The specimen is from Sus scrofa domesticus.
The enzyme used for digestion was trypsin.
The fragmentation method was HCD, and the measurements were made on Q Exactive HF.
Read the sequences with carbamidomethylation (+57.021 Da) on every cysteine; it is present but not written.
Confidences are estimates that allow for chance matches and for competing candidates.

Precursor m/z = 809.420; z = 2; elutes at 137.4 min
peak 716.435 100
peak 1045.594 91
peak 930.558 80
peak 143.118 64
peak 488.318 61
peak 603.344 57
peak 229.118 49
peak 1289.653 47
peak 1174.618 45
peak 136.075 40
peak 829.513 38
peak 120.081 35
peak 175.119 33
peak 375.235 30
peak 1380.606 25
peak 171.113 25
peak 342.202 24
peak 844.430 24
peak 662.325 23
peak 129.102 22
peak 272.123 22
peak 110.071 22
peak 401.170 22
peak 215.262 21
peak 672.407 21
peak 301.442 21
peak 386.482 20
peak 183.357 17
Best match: GLGTDEDTIIDIVTR
Assignment confidence: near certain, 99%
PTMs: none
Chemical formula: C68H116N18O27
Theoretical neutral mass: 1616.8257 Da
Cleavages seen: 11 of 14
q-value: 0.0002
Residues whose order the peaks leave open: G1-L2, G3-T4, V13-T14
Assigned peaks:
175.119 y1
375.235 y3
488.318 y4
603.344 y5
716.435 y6
829.513 y7
930.558 y8
1045.594 y9
1174.618 y10
1289.653 y11
171.113 b2
143.118 a2
229.118 internal-ID
342.202 internal-IID